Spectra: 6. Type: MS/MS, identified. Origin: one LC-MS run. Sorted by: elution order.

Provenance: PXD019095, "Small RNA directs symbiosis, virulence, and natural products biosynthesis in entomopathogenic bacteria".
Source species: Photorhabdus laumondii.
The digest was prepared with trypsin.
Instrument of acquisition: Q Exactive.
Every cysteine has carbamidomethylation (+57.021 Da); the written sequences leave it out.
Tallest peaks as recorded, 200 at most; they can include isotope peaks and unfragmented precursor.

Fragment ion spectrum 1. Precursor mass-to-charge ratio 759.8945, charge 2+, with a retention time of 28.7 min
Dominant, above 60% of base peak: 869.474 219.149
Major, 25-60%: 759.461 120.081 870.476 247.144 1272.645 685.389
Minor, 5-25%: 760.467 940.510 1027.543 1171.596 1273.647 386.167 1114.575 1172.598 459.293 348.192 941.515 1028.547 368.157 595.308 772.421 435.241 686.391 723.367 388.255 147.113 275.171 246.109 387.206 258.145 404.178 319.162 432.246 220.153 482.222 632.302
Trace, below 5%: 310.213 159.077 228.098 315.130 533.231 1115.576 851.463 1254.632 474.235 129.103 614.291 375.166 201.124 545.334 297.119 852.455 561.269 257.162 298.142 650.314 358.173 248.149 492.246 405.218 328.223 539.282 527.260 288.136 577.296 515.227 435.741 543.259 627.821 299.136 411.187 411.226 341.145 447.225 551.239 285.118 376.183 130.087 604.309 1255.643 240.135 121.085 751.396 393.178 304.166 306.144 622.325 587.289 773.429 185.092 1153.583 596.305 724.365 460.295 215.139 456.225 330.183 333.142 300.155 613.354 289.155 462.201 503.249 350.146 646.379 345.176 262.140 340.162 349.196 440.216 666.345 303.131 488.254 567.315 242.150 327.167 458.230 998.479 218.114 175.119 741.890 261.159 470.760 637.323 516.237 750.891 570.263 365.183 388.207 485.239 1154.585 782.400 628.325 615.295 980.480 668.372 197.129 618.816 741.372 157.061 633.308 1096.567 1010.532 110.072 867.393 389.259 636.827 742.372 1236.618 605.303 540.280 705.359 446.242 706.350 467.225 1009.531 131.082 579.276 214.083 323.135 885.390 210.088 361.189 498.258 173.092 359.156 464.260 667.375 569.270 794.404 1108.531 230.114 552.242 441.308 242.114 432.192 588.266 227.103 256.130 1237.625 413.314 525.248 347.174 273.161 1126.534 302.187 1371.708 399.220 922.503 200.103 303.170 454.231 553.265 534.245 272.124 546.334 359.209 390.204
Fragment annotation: imm F = 120.081 | imm F+i = 121.085 | y1-H2O = 129.103 | y1-NH3 = 130.087 | TG-CO internal = 131.082 | y1 = 147.113 | TG internal = 159.077 | PS internal = 185.092 | VT internal = 201.124 | a2 = 219.149 | a2+i = 220.153 | PE internal = 227.103 | TGS-H2O internal = 228.098 | LQ internal = 242.150 | TGS internal = 246.109 | b2 = 247.144 | b2+i = 248.149 | SAP internal = 256.130 | y2-H2O = 257.162 | y2-NH3 = 258.145 | y2 = 275.171 | PEA internal = 298.142 | GSSA internal = 303.131 | b3-H2O = 330.183 | TGSS internal = 333.142 | VTGS internal = 345.176 | b3 = 348.192 | b3+i = 349.196 | b4-H2O = 387.206 | b4-H2O+i = 388.207 | y3 = 388.255 | y3+i = 389.259 | b4 = 405.218 | PSPE internal = 411.187 | PEAL internal = 411.226 | y8(2+) = 435.241 | y8(2+)+i = 435.741 | y4 = 459.293 | y4+i = 460.295 | y9(2+) = 470.760 | b5-H2O = 474.235 | PSPEA internal = 482.222 | b5 = 492.246 | PEALQ internal = 539.282 | PEALQ internal+i = 540.280 | b6-H2O = 561.269 | y12-H2O(2+) = 577.296 | b6 = 579.276 | PSPEAL internal = 595.308 | PSPEAL internal+i = 596.305 | a7 = 622.325 | y13-H2O(2+) = 627.821 | y13-H2O(2+)+i = 628.325 | b7-H2O = 632.302 | b7-H2O+i = 633.308 | y13(2+) = 636.827 | y13(2+)+i = 637.323 | b7 = 650.314 | y6-H2O = 667.375 | y6 = 685.389 | y6+i = 686.391 | prec-H2O(2+) = 750.891 | prec-H2O(2+)+i = 751.396 | y7 = 772.421 | y7+i = 773.429 | y8-H2O = 851.463 | y8-NH3 = 852.455 | y8 = 869.474 | y8+i = 870.476 | y9-H2O = 922.503 | y9 = 940.510 | y9+i = 941.515 | y10-H2O = 1009.531 | y10-H2O+i = 1010.532 | y10 = 1027.543 | y10+i = 1028.547 | y11-H2O = 1096.567 | y11 = 1114.575 | y11+i = 1115.576 | y12-H2O = 1153.583 | y12-H2O+i = 1154.585 | y12 = 1171.596 | y12+i = 1172.598 | y13-H2O = 1254.632 | y13-H2O+i = 1255.643 | y13 = 1272.645 | y13+i = 1273.647 | y14 = 1371.708
Best hit: FVTGSSAPSPEALQK (prob. 0.99)
Cleavages seen: 13 of 14; Taxon: Photorhabdus laumondii; Measured neutral mass: 1517.774 Da

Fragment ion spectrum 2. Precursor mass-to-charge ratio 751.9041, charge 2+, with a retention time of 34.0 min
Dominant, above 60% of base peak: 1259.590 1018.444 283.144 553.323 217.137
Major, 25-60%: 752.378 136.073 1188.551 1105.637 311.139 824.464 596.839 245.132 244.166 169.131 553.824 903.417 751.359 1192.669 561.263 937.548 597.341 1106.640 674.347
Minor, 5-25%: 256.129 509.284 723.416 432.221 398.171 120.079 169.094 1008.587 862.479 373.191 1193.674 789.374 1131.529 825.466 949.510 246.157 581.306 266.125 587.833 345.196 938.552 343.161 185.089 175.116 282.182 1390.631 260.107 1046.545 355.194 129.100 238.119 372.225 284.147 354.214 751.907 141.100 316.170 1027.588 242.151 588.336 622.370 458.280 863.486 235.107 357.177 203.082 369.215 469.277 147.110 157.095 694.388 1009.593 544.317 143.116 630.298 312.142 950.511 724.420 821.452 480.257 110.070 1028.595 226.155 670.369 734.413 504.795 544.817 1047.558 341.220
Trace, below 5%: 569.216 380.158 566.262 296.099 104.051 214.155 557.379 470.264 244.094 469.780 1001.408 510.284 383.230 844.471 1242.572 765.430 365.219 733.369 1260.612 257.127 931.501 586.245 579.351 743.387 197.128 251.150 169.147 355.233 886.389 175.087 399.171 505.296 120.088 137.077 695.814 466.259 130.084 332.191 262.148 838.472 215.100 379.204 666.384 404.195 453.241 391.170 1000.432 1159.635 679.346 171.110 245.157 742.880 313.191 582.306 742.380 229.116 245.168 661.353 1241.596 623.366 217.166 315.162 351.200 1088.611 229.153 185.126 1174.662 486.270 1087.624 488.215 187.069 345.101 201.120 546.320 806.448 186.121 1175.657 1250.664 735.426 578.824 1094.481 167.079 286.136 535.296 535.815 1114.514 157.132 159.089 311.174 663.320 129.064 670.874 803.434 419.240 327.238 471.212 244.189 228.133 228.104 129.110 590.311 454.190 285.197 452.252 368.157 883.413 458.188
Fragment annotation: imm H = 110.070 | imm F = 120.079 | y1-H2O = 129.100 | imm Y = 136.073 | imm Y+i = 137.077 | PA-CO internal = 141.100 | SP-CO internal = 157.095 | AL-CO internal = 157.132 | SP-H2O internal = 167.079 | PA internal = 169.094 | SP internal = 185.089 | AL internal = 185.126 | y2-H2O = 226.155 | FS internal = 235.107 | SPA-H2O internal = 238.119 | y2 = 244.166 | IH internal = 251.150 | SPA internal = 256.129 | HQ internal = 266.125 | PAL internal = 282.182 | a2 = 283.144 | a2+i = 284.147 | b2 = 311.139 | b2+i = 312.142 | y3-H2O = 354.214 | y3-NH3 = 355.194 | SPAL internal = 369.215 | y3 = 372.225 | IHQ internal = 379.204 | b3-H2O = 380.158 | PALT internal = 383.230 | b3 = 398.171 | b3+i = 399.171 | TTIH internal = 453.241 | y8(2+) = 469.277 | y8(2+)+i = 469.780 | TIHQ internal = 480.257 | y9(2+) = 504.795 | y9(2+)+i = 505.296 | y4 = 509.284 | y4+i = 510.284 | y10-H2O(2+) = 544.317 | y10-H2O(2+)+i = 544.817 | y10(2+) = 553.323 | y10(2+)+i = 553.824 | b5 = 566.262 | y11-H2O(2+) = 587.833 | y11-H2O(2+)+i = 588.336 | y11(2+) = 596.839 | y11(2+)+i = 597.341 | y5 = 622.370 | y5+i = 623.366 | y12(2+) = 670.369 | y12(2+)+i = 670.874 | b6 = 679.346 | y6 = 723.416 | y6+i = 724.420 | prec-NH3(2+) = 743.387 | prec(2+) = 751.907 | y7-H2O = 806.448 | y7 = 824.464 | y7+i = 825.466 | y8 = 937.548 | y8+i = 938.552 | y9 = 1008.587 | y9+i = 1009.593 | y10-H2O = 1087.624 | y10-NH3 = 1088.611 | y10 = 1105.637 | y10+i = 1106.640 | y11-H2O = 1174.662 | y11-H2O+i = 1175.657 | y11 = 1192.669 | y11+i = 1193.674
Best hit: YFSPALTTIHQPK (prob. 0.99)
Cleavages seen: 11 of 12; Taxon: Photorhabdus laumondii; Measured neutral mass: 1501.794 Da

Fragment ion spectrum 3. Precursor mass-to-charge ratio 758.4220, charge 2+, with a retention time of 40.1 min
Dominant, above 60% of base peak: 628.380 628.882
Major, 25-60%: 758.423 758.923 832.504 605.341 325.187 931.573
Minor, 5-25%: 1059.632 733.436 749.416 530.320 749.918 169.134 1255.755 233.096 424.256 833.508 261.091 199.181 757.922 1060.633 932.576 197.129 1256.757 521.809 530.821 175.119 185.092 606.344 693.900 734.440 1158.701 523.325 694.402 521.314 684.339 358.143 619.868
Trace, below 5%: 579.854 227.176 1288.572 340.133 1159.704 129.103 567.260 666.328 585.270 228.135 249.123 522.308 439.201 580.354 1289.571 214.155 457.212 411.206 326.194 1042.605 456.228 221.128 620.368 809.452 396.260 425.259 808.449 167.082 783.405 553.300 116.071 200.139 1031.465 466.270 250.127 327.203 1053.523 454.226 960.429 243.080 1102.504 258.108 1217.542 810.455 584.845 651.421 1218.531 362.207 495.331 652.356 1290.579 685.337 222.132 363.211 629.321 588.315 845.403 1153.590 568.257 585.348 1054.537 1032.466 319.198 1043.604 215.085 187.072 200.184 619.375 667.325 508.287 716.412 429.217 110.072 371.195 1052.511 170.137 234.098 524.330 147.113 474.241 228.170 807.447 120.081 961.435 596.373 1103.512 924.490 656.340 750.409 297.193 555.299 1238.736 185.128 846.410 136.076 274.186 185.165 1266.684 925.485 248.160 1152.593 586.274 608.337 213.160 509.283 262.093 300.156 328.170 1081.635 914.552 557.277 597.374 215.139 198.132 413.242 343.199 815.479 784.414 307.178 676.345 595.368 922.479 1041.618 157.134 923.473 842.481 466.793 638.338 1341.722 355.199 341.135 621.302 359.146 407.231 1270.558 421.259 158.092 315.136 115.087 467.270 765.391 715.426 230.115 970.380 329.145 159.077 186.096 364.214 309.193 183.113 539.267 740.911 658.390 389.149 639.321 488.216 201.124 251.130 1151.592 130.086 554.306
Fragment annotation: imm F = 120.081 | y1-NH3 = 158.092 | PS-H2O internal = 167.082 | PV-CO internal = 169.134 | PV-CO internal+i = 170.137 | y1 = 175.119 | PS internal = 185.092 | PS internal+i = 186.096 | PV internal = 197.129 | PV internal+i = 198.132 | VQ-CO internal = 200.139 | VQ internal = 228.135 | VK internal = 228.170 | a2 = 233.096 | a2+i = 234.098 | b2-H2O = 243.080 | b2 = 261.091 | b2+i = 262.093 | y2 = 274.186 | PVQ internal = 325.187 | PVQ internal+i = 326.194 | VQV internal = 327.203 | MPV internal = 328.170 | b3-H2O = 340.133 | b3-H2O+i = 341.135 | b3 = 358.143 | b3+i = 359.146 | y3 = 421.259 | PVQV internal = 424.256 | PVQV internal+i = 425.259 | a4 = 429.217 | b4-H2O = 439.201 | MPVQ internal = 456.228 | b4 = 457.212 | y4 = 508.287 | y4+i = 509.283 | y9-H2O(2+) = 521.314 | y9-NH3(2+) = 521.809 | y9-NH3(2+)+i = 522.308 | PVQVV internal = 523.325 | PVQVV internal+i = 524.330 | y9(2+) = 530.320 | y9(2+)+i = 530.821 | a5 = 557.277 | b5-H2O = 567.260 | b5-H2O+i = 568.257 | y10(2+) = 579.854 | y10(2+)+i = 580.354 | b5 = 585.270 | b5+i = 586.274 | y5-NH3 = 588.315 | y5 = 605.341 | y5+i = 606.344 | y11-H2O(2+) = 619.375 | y11-NH3(2+) = 619.868 | y11-NH3(2+)+i = 620.368 | y11(2+) = 628.380 | y11(2+)+i = 628.882 | PVQVVK internal = 651.421 | a6 = 656.340 | b6-H2O = 666.328 | b6-H2O+i = 667.325 | b6 = 684.339 | b6+i = 685.337 | y12(2+) = 693.900 | y12(2+)+i = 694.402 | y6-H2O = 715.426 | y6-NH3 = 716.412 | y6 = 733.436 | y6+i = 734.440 | prec-H2O(2+) = 749.416 | prec-H2O(2+)+i = 749.918 | prec-H2O(2+)+2i = 750.409 | prec(2+) = 758.423 | prec(2+)+i = 758.923 | b7-H2O = 765.391 | b7 = 783.405 | b7+i = 784.414 | y7-NH3 = 815.479 | y7 = 832.504 | y7+i = 833.508 | y8-NH3 = 914.552 | y8 = 931.573 | y8+i = 932.576 | y9-H2O = 1041.618 | y9-NH3 = 1042.605 | y9-NH3+i = 1043.604 | y9 = 1059.632 | y9+i = 1060.633 | y10 = 1158.701 | y10+i = 1159.704 | y11-NH3 = 1238.736 | y11 = 1255.755 | y11+i = 1256.757 | b12 = 1341.722
Best hit: EMPVQVVKPSFVR (prob. 0.99)
Cleavages seen: 12 of 12; Taxon: Photorhabdus laumondii; Measured neutral mass: 1514.829 Da

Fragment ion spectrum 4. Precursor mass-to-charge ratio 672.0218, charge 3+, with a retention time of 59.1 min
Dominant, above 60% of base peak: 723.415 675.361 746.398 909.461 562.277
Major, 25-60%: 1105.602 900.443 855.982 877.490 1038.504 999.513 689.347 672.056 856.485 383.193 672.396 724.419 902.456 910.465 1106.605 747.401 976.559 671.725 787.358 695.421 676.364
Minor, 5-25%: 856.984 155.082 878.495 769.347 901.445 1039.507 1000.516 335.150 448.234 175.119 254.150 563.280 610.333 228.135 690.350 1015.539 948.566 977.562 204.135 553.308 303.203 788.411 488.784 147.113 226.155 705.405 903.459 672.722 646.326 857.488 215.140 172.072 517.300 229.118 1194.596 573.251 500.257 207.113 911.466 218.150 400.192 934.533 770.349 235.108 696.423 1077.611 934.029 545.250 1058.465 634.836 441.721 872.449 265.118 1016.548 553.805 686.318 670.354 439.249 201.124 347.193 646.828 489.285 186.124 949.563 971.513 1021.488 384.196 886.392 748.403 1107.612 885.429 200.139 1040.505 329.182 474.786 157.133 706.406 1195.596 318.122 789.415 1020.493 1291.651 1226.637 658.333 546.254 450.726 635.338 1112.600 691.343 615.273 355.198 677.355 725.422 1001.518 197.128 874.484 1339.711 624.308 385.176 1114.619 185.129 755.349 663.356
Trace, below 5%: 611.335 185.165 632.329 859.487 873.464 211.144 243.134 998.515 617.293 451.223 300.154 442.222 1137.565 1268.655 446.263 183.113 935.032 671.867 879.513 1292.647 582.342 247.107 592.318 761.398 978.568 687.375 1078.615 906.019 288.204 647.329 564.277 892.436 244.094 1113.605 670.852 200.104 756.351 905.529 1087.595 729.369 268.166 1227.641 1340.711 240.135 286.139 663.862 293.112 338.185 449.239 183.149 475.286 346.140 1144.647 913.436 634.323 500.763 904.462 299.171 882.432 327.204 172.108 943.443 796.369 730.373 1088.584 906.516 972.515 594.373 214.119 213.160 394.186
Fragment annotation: PG internal = 155.082 | AL-CO internal = 157.133 | y1 = 175.119 | PL-CO internal = 183.149 | AL internal = 185.129 | LN-CO internal = 200.139 | VE-CO internal = 201.124 | YA-CO internal = 207.113 | PL internal = 211.144 | LN internal = 228.135 | VE internal = 229.118 | YA internal = 235.108 | b2 = 244.094 | PGV internal = 254.150 | EY-CO internal = 265.118 | LPG internal = 268.166 | GVE internal = 286.139 | EY internal = 293.112 | ALN internal = 299.171 | y2-NH3 = 318.122 | y2 = 335.150 | y5(2+) = 338.185 | PGVE internal = 383.193 | PGVE internal+i = 384.196 | b3 = 400.192 | b8(2+) = 439.249 | y3 = 448.234 | y3+i = 449.239 | b9(2+) = 488.784 | b9(2+)+i = 489.285 | y4-NH3 = 545.250 | PGVEY internal = 546.254 | b10(2+) = 553.308 | b10(2+)+i = 553.805 | y4 = 562.277 | y4+i = 563.280 | y4+2i = 564.277 | a5 = 582.342 | b5-H2O = 592.318 | b5 = 610.333 | b5+i = 611.335 | PGVEYA internal = 617.293 | b11(2+) = 634.836 | b11(2+)+i = 635.338 | y11(2+) = 646.326 | y11(2+)+i = 646.828 | y11(2+)+2i = 647.329 | y5-NH3 = 658.333 | b12(2+) = 670.354 | b12(2+)+i = 670.852 | y5 = 675.361 | y5+i = 676.364 | a6 = 695.421 | a6+i = 696.423 | b6-H2O = 705.405 | b6-H2O+i = 706.406 | b6 = 723.415 | b6+i = 724.419 | b6+2i = 725.422 | y6-NH3 = 729.369 | y6-NH3+i = 730.373 | y6 = 746.398 | y6+i = 747.401 | y6+2i = 748.403 | b8-H2O = 859.487 | b8 = 877.490 | b8+i = 878.495 | y7-NH3 = 892.436 | y7 = 909.461 | y7+i = 910.465 | y7+2i = 911.466 | a9 = 948.566 | a9+i = 949.563 | b9 = 976.559 | b9+i = 977.562 | b9+2i = 978.568 | y8-H2O = 1020.493 | y8-H2O+i = 1021.488 | y8 = 1038.504 | y8+i = 1039.507 | y8+2i = 1040.505 | a10 = 1077.611 | a10+i = 1078.615 | b10-H2O = 1087.595 | b10-NH3 = 1088.584 | b10 = 1105.602 | b10+i = 1106.605 | b10+2i = 1107.612 | y9 = 1137.565 | y10 = 1194.596 | y10+i = 1195.596 | b11 = 1268.655 | y11 = 1291.651 | y11+i = 1292.647 | b12 = 1339.711 | b12+i = 1340.711
Best hit: ENRPLLPGVEYALNLCR (prob. 0.99)
Cleavages seen: 14 of 16; Taxon: Photorhabdus laumondii; Measured neutral mass: 2013.044 Da

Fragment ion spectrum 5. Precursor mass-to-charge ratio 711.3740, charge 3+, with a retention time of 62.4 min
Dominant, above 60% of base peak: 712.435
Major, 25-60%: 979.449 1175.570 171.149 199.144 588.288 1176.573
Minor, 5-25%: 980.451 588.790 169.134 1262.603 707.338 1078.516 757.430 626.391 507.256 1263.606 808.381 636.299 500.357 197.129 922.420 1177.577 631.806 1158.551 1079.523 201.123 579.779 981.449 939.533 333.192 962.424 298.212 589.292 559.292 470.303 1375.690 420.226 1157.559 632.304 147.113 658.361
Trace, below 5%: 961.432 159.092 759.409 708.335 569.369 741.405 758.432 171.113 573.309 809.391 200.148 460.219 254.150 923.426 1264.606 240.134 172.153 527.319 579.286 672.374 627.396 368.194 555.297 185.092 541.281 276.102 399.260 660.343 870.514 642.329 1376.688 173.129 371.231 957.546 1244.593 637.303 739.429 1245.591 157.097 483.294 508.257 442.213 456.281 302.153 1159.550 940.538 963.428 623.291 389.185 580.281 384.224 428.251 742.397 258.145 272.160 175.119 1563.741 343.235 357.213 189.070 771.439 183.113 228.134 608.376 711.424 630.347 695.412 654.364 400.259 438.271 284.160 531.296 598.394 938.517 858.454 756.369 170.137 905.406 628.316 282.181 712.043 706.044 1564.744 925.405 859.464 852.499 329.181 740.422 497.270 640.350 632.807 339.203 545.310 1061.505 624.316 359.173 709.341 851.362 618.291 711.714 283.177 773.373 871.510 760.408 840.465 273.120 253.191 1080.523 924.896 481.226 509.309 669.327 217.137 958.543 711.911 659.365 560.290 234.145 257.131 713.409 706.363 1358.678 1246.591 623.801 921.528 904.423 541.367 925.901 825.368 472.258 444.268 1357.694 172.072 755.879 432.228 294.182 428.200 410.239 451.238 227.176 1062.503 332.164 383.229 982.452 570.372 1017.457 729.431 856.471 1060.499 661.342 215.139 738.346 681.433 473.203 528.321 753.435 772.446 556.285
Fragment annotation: y1 = 147.113 | VG internal = 157.097 | imm W = 159.092 | PV-CO internal = 169.134 | PV-CO internal+i = 170.137 | GL internal = 171.113 | a2 = 171.149 | GN internal = 172.072 | a2+i = 172.153 | VT-CO internal = 173.129 | VT-H2O internal = 183.113 | SP internal = 185.092 | GM internal = 189.070 | PV internal = 197.129 | b2 = 199.144 | b2+i = 200.148 | VT internal = 201.123 | GLG internal = 228.134 | VTG-H2O internal = 240.134 | PVG internal = 254.150 | VTG internal = 258.145 | TGL internal = 272.160 | GNT internal = 273.120 | SPV internal = 284.160 | b3 = 298.212 | LGM internal = 302.153 | TGLG internal = 329.181 | MLS internal = 332.164 | y2 = 333.192 | VVTG internal = 357.213 | GLGM internal = 359.173 | PVGN internal = 368.194 | VTGL internal = 371.231 | GMLS internal = 389.185 | b4 = 399.260 | y3 = 420.226 | b5-H2O = 438.271 | b5 = 456.281 | y9-H2O(2+) = 481.226 | y4 = 507.256 | y4+i = 508.257 | a6 = 541.367 | b6 = 569.369 | b6+i = 570.372 | y11-H2O(2+) = 579.286 | y11-NH3(2+) = 579.779 | y11-NH3(2+)+i = 580.281 | y11(2+) = 588.288 | y11(2+)+i = 588.790 | y11(2+)+2i = 589.292 | a7 = 598.394 | b7-H2O = 608.376 | y5-H2O = 618.291 | y12-NH3(2+) = 623.291 | y12-NH3(2+)+i = 623.801 | b7 = 626.391 | b7+i = 627.396 | y12(2+) = 631.806 | y12(2+)+i = 632.304 | y12(2+)+2i = 632.807 | y5 = 636.299 | y5+i = 637.303 | y6 = 707.338 | y6+i = 708.335 | y6+2i = 709.341 | a8 = 729.431 | b8 = 757.430 | b8+i = 758.432 | y15-H2O(2+) = 773.373 | y7 = 808.381 | y7+i = 809.391 | b9-H2O = 852.499 | b9 = 870.514 | b9+i = 871.510 | y8-H2O = 904.423 | y8-NH3 = 905.406 | y8 = 922.420 | y8+i = 923.426 | b10-H2O = 939.533 | b10-H2O+i = 940.538 | b10 = 957.546 | b10+i = 958.543 | y9-H2O = 961.432 | y9-NH3 = 962.424 | y9-NH3+i = 963.428 | y9 = 979.449 | y9+i = 980.451 | y9+2i = 981.449 | y9+3i = 982.452 | y10-H2O = 1060.499 | y10 = 1078.516 | y10+i = 1079.523 | y10+2i = 1080.523 | y11-H2O = 1157.559 | y11-NH3 = 1158.551 | y11-NH3+i = 1159.550 | y11 = 1175.570 | y11+i = 1176.573 | y11+2i = 1177.577 | y12-H2O = 1244.593 | y12-H2O+i = 1245.591 | y12-H2O+2i = 1246.591 | y12 = 1262.603 | y12+i = 1263.606 | y12+2i = 1264.606 | y13 = 1375.690 | y13+i = 1376.688 | y15 = 1563.741 | y15+i = 1564.744
Best hit: VVVTGLGMLSPVGNTAESSWK (prob. 0.99)
Cleavages seen: 19 of 20; Taxon: Photorhabdus laumondii; Measured neutral mass: 2131.100 Da

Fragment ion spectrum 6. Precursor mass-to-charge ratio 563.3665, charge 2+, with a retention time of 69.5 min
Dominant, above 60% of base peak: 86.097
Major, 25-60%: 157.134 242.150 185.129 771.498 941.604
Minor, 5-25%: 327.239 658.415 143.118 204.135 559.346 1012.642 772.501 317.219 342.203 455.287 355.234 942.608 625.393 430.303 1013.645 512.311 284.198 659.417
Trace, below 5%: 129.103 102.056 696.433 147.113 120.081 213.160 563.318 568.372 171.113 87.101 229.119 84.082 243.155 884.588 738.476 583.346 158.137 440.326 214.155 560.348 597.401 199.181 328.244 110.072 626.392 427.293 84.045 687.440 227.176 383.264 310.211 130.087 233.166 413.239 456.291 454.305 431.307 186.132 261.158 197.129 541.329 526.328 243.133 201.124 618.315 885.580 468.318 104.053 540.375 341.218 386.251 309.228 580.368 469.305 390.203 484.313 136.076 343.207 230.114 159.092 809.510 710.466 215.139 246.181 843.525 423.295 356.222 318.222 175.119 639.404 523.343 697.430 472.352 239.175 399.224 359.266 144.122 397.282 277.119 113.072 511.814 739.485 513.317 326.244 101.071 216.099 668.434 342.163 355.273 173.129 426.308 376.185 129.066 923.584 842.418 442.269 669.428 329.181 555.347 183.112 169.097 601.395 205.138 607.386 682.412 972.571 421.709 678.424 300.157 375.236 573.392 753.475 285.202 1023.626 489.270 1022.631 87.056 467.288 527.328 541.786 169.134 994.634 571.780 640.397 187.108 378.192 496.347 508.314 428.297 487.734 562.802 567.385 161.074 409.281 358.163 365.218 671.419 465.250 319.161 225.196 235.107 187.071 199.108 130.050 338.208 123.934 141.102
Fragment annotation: imm E-H2O = 84.045 | imm K-NH3 = 84.082 | imm L/I = 86.097 | imm L/I+i = 87.101 | AG-CO internal = 101.071 | imm E = 102.056 | AG internal = 129.066 | y1-H2O = 129.103 | y1-NH3 = 130.087 | GI-CO internal = 143.118 | GI-CO internal+i = 144.122 | y1 = 147.113 | a2 = 157.134 | a2+i = 158.137 | GI internal = 171.113 | b2 = 185.129 | b2+i = 186.132 | y2-NH3 = 187.108 | IL-CO internal = 199.181 | VE-CO internal = 201.124 | y2 = 204.135 | y2+i = 205.138 | LV internal = 213.160 | a3 = 214.155 | EL-CO internal = 215.139 | IL internal = 227.176 | VE internal = 229.119 | b3 = 242.150 | EL internal = 243.133 | b3+i = 243.155 | GIL internal = 284.198 | GIL internal+i = 285.202 | y3 = 317.219 | y3+i = 318.222 | ILV internal = 326.244 | a4 = 327.239 | a4+i = 328.244 | ELI-H2O internal = 338.208 | LVE internal = 342.203 | LVE internal+i = 343.207 | b4 = 355.234 | ELI internal = 356.222 | GILV internal = 383.264 | y7(2+) = 386.251 | ELIG internal = 413.239 | y4 = 430.303 | y4+i = 431.307 | a5 = 440.326 | ILVE internal = 455.287 | ILVE internal+i = 456.291 | b5 = 468.318 | y5 = 559.346 | y5+i = 560.348 | b6 = 567.385 | y6 = 658.415 | y6+i = 659.417 | a7 = 668.434 | b7-H2O = 678.424 | b7 = 696.433 | b7+i = 697.430 | y7 = 771.498 | y7+i = 772.501 | b8 = 809.510 | y8 = 884.588 | y8+i = 885.580 | y9 = 941.604 | y9+i = 942.608 | y10-H2O = 994.634 | y10 = 1012.642 | y10+i = 1013.645
Best hit: LAGILVELIGK (prob. 0.99)
Cleavages seen: 10 of 10; Taxon: Photorhabdus laumondii; Measured neutral mass: 1124.718 Da